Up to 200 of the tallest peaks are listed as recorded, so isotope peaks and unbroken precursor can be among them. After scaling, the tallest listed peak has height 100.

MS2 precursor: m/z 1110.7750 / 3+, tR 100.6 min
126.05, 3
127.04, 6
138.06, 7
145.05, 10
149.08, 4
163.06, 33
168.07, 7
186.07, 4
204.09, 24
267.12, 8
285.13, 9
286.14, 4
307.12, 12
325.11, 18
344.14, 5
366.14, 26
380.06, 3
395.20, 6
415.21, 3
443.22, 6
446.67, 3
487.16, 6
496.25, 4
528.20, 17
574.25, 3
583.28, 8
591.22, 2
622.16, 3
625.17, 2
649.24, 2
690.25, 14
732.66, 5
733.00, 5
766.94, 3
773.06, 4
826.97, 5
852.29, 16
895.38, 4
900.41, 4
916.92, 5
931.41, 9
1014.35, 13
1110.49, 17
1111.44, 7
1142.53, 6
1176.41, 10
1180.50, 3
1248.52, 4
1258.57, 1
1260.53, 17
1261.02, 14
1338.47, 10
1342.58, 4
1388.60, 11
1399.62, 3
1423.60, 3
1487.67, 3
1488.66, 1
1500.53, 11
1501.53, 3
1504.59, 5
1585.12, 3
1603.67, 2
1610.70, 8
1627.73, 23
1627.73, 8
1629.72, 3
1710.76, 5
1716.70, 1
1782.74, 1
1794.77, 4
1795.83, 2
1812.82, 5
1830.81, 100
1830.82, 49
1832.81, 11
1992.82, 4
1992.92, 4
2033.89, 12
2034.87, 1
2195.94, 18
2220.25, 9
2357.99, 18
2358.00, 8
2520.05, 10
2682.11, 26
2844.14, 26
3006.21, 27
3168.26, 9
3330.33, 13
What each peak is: 395.20 y3 +GYR, 496.25 y4 +T, 583.28 y5 +S, 1399.62 y12, 344.14 b3 +DID, 443.22 b4 +V, 574.25 b5 +M, 931.41 b8 +DEL, 138.06 HexNAc fragment, 168.07 HexNAc-2H2O, 186.07 HexNAc-H2O, 204.09 HexNAc, 366.14 HexHexNAc, 528.20 Hex2HexNAc, 732.66 Y3³⁺, 1260.53 Y5²⁺, 1627.73 Y0, 1830.81 Y1, 2033.89 Y2, 2195.94 Y3, 2357.99 Y4, 2520.05 Y5
Proposed peptide: DIDVMDELN(+1702.58)STGYR, very likely
Modifications: an N-glycan of composition HexNAc2Hex8 on N9; Share of listed intensity explained: 38%; Bond coverage: 8 of 13; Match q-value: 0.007; Residues the ladder does not order: D1-I2, D6-L8, G12-R14

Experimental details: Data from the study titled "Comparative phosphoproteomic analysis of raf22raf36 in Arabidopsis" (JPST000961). The origin of the sample is Arabidopsis thaliana. Cleavage enzyme: trypsin. Instrument = TripleTOF 5600.